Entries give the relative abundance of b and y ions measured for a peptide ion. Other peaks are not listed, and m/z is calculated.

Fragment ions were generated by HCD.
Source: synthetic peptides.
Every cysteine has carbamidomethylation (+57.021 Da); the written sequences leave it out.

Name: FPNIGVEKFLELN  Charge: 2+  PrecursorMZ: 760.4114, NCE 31
picco 133.061: 0.719 [y1]
picco 245.128: 0.461 [b2]
picco 246.145: 0.697 [y2]
picco 359.171: 1.000 [b3]
picco 375.187: 0.112 [y3]
picco 472.255: 0.596 [b4]
picco 488.271: 0.056 [y4]
picco 516.779: 0.079 [b9(2+)]
picco 529.277: 0.157 [b5]
picco 573.321: 0.067 [b10(2+)]
picco 628.345: 0.247 [b6]
picco 635.340: 0.056 [y5]
picco 637.843: 0.315 [b11(2+)]
picco 638.351: 0.191 [y11(2+)]
picco 686.877: 0.573 [y12(2+)]
picco 694.385: 0.292 [b12(2+)]
picco 757.388: 0.247 [b7]
picco 763.435: 0.191 [y6]
picco 885.483: 0.191 [b8]
picco 892.477: 0.292 [y7]
picco 991.546: 0.135 [y8]
picco 1032.551: 0.225 [b9]
picco 1048.567: 0.876 [y9]
picco 1145.635: 0.214 [b10]
picco 1161.651: 0.180 [y10]
picco 1274.678: 0.303 [b11]
picco 1275.694: 0.551 [y11]
picco 1387.762: 0.101 [b12]

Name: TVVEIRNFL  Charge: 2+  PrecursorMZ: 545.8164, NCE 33
picco 132.102: 0.110 [y1]
picco 201.123: 0.560 [b2]
picco 300.192: 0.090 [b3]
picco 549.314: 0.060 [y4]
picco 662.398: 0.280 [y5]
picco 791.441: 0.400 [y6]
picco 812.462: 0.020 [b7]
picco 890.509: 1.000 [y7]
picco 959.531: 0.030 [b8]
picco 989.578: 0.030 [y8]

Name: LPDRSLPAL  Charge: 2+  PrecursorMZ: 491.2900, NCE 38
picco 132.102: 0.350 [y1]
picco 203.139: 0.090 [y2]
picco 211.144: 0.040 [b2]
picco 285.156: 0.090 [b5(2+)]
picco 300.192: 0.360 [y3]
picco 341.698: 0.060 [b6(2+)]
picco 390.224: 0.030 [b7(2+)]
picco 434.748: 0.020 [y8(2+)]
picco 482.272: 0.100 [b4]
picco 569.304: 1.000 [b5]
picco 656.409: 0.120 [y6]
picco 682.388: 0.910 [b6]
picco 771.436: 0.210 [y7]
picco 779.441: 0.040 [b7]
picco 850.478: 0.260 [b8]
picco 868.489: 0.780 [y8]

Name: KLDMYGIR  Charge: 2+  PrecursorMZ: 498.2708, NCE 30
picco 175.119: 0.080 [y1]
picco 242.186: 0.070 [b2]
picco 345.224: 0.070 [y3]
picco 357.213: 0.050 [b3]
picco 488.254: 0.010 [b4]
picco 508.288: 0.150 [y4]
picco 639.328: 0.340 [y5]
picco 708.339: 0.010 [b6]
picco 754.355: 1.000 [y6]
picco 821.423: 0.020 [b7]
picco 867.439: 0.760 [y7]

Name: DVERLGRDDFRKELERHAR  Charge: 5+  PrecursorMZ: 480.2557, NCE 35
picco 175.119: 0.060 [y1]
picco 192.111: 0.010 [y3(2+)]
picco 215.103: 0.010 [b2]
picco 246.156: 0.020 [y2]
picco 270.162: 0.040 [y4(2+)]
picco 383.215: 0.030 [y3]
picco 391.225: 0.040 [y6(2+)]
picco 413.730: 0.020 [b7(2+)]
picco 447.921: 1.000 [y10(3+)]
picco 453.897: 0.010 [b11(3+)]
picco 455.746: 0.020 [y7(2+)]
picco 471.244: 0.110 [b8(2+)]
picco 486.264: 0.020 [y11(3+)]
picco 519.794: 0.030 [y8(2+)]
picco 528.757: 0.390 [b9(2+)]

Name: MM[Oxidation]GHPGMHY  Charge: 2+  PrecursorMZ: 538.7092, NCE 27
picco 182.081: 0.120 [y1]
picco 279.083: 0.170 [b2]
picco 319.140: 0.210 [y2]
picco 336.105: 0.050 [b3]
picco 371.160: 0.040 [y6(2+)]
picco 399.671: 0.090 [y7(2+)]
picco 448.172: 0.370 [b8(2+)]
picco 450.181: 0.020 [y3]
picco 473.164: 0.460 [b4]
picco 507.202: 0.440 [y4]
picco 604.255: 1.000 [y5]
picco 627.238: 0.030 [b6]
picco 741.314: 0.050 [y6]
picco 758.278: 0.180 [b7]
picco 798.335: 0.490 [y7]
picco 895.337: 0.090 [b8]
picco 945.371: 0.110 [y8]

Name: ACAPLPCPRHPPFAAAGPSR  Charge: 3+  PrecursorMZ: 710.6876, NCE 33
picco 175.119: 0.080 [y1]
picco 232.075: 0.250 [b2]
picco 303.112: 0.080 [b3]
picco 400.165: 0.020 [b4]
picco 416.225: 0.020 [y4]
picco 437.233: 0.020 [y9(2+)]
picco 485.759: 0.230 [y10(2+)]
picco 487.262: 0.030 [y5]
picco 512.247: 0.020 [b9(2+)]
picco 558.299: 0.050 [y6]
picco 610.302: 0.030 [b6]
picco 629.337: 0.070 [y7]
picco 680.865: 0.080 [y13(2+)]
picco 776.405: 0.040 [y8]
picco 809.407: 0.710 [y15(2+)]
picco 865.949: 0.100 [y16(2+)]
picco 873.458: 0.110 [y9]
picco 914.475: 1.000 [y17(2+)]
picco 949.994: 0.410 [y18(2+)]
picco 970.510: 0.110 [y10]
picco 1107.569: 0.030 [y11]
picco 1160.545: 0.080 [b10]

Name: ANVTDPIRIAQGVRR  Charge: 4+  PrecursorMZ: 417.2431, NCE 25
picco 175.119: 0.010 [y1]
picco 186.087: 0.220 [b2]
picco 285.156: 0.030 [b3]
picco 389.247: 0.550 [y10(3+)]
picco 427.590: 0.450 [y11(3+)]
picco 461.272: 1.000 [y12(3+)]
picco 494.295: 0.920 [y13(3+)]
picco 497.951: 0.020 [b14(3+)]
picco 532.309: 0.220 [y14(3+)]
picco 583.367: 0.040 [y10(2+)]
picco 640.881: 0.020 [y11(2+)]
picco 691.405: 0.030 [y12(2+)]

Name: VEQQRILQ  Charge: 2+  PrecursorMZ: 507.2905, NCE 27
picco 147.076: 0.140 [y1]
picco 229.118: 0.500 [b2]
picco 260.160: 0.050 [y2]
picco 357.177: 0.150 [b3]
picco 393.235: 0.250 [y6(2+)]
picco 529.346: 0.390 [y4]
picco 641.337: 0.060 [b5]
picco 657.404: 0.590 [y5]
picco 754.421: 0.070 [b6]
picco 785.463: 1.000 [y6]
picco 867.505: 0.110 [b7]
picco 914.505: 0.320 [y7]

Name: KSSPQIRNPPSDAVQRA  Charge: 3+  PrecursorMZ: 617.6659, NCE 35
picco 216.134: 0.070 [b2]
picco 246.156: 0.020 [y2]
picco 303.166: 0.070 [b3]
picco 374.215: 0.030 [y3]
picco 399.235: 0.020 [b7(2+)]
picco 422.220: 0.030 [y8(2+)]
picco 456.257: 0.090 [b8(2+)]
picco 470.746: 0.130 [y9(2+)]
picco 473.283: 0.040 [y4]
picco 504.783: 0.030 [b9(2+)]
picco 544.320: 0.290 [y5]
picco 605.818: 0.070 [y11(2+)]
picco 641.362: 0.010 [b6]
picco 654.339: 0.060 [b12(2+)]
picco 659.347: 0.040 [y6]
picco 662.360: 0.070 [y12(2+)]
picco 689.857: 0.030 [b13(2+)]
picco 726.389: 0.070 [y13(2+)]
picco 739.392: 0.080 [b14(2+)]
picco 746.379: 0.070 [y7]
picco 774.916: 0.670 [y14(2+)]
picco 803.421: 0.020 [b15(2+)]
picco 818.432: 0.490 [y15(2+)]
picco 843.432: 0.110 [y8]
picco 861.948: 1.000 [y16(2+)]
picco 911.506: 0.030 [b8]
picco 940.485: 0.120 [y9]
picco 1054.528: 0.030 [y10]

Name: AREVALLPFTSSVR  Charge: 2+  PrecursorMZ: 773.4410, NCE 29
picco 175.119: 0.700 [y1]
picco 228.146: 0.300 [b2]
picco 274.187: 0.080 [y2]
picco 357.188: 0.230 [b3]
picco 425.761: 0.040 [b8(2+)]
picco 448.251: 0.050 [y4]
picco 456.257: 0.080 [b4]
picco 499.295: 0.040 [b9(2+)]
picco 549.299: 0.030 [y5]
picco 549.819: 0.050 [b10(2+)]
picco 595.351: 0.040 [y11(2+)]
picco 640.378: 0.200 [b6]
picco 737.922: 0.030 [y13(2+)]
picco 753.462: 0.920 [b7]
picco 793.420: 1.000 [y7]
picco 906.504: 0.350 [y8]
picco 997.583: 0.100 [b9]
picco 1019.588: 0.250 [y9]
picco 1090.625: 0.280 [y10]
picco 1098.631: 0.050 [b10]
picco 1185.663: 0.050 [b11]
picco 1189.694: 0.250 [y11]
picco 1272.695: 0.080 [b12]
picco 1318.737: 0.380 [y12]
picco 1371.763: 0.180 [b13]

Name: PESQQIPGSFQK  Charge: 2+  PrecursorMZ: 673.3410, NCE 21
picco 227.103: 0.125 [b2]
picco 663.346: 1.000 [y6]
picco 683.336: 0.625 [b6]
picco 1119.579: 0.125 [y10]